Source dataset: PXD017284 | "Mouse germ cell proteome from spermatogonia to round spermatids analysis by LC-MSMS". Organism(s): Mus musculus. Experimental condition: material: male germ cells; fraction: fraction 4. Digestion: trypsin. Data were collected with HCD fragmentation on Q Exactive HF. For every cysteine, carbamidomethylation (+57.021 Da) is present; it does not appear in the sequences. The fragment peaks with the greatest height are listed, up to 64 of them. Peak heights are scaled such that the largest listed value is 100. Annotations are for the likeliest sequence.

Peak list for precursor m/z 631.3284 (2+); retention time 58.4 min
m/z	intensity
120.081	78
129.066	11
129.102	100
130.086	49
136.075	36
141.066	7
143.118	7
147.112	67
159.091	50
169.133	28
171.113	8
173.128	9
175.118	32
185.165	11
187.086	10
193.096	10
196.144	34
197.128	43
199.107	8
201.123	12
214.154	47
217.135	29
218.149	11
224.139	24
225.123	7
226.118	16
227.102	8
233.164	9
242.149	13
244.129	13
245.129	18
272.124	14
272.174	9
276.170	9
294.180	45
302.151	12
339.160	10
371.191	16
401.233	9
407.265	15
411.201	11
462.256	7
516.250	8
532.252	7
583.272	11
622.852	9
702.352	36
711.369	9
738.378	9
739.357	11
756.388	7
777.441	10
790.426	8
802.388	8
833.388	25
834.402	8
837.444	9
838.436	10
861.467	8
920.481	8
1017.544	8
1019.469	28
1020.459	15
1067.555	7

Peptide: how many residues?
The peptide has 11 residues.

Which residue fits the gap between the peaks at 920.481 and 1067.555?
Observed 147.074, residue mass 147.068, matched to phenylalanine (F).

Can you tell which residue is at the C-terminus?
Lysine, i.e. K.

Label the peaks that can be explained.
147.11: y1+ +K
218.15: y2+ +A
920.48: y8+
1067.56: y9+ +F
802.39: b7+
129.10: y1-H2O+
130.09: y1-NH3+
201.12: y2-NH3+
756.39: y7-NH3+
371.19: internal QLE
120.08: imm F

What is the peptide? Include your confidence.
PPFFANQLEAK
Assignment confidence: 99%
Close rivals: nothing close